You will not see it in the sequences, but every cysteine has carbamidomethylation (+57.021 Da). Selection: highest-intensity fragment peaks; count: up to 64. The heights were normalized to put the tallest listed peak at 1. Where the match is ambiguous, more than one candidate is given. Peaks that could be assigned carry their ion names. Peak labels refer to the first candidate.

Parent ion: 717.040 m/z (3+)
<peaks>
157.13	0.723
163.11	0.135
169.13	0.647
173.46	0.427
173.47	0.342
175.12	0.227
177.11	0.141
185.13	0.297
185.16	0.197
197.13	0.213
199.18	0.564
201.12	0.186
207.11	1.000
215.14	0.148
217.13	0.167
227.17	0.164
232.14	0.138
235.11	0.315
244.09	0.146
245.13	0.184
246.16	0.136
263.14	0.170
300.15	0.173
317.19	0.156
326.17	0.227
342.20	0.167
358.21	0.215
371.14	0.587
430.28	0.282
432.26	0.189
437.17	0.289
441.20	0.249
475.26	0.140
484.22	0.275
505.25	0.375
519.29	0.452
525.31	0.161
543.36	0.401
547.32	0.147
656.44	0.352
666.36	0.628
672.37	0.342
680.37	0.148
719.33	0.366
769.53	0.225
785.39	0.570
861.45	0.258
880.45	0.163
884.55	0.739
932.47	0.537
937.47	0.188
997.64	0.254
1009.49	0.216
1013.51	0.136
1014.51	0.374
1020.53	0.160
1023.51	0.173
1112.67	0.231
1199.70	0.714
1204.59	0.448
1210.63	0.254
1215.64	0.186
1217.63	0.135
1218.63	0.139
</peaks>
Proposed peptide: not identified
Observed mass: 2148.098 Da

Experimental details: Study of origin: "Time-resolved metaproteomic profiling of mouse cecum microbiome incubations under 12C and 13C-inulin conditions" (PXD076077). Enzyme used for proteolysis: trypsin. The instrument in this experiment was Orbitrap Fusion; ions were fragmented by HCD.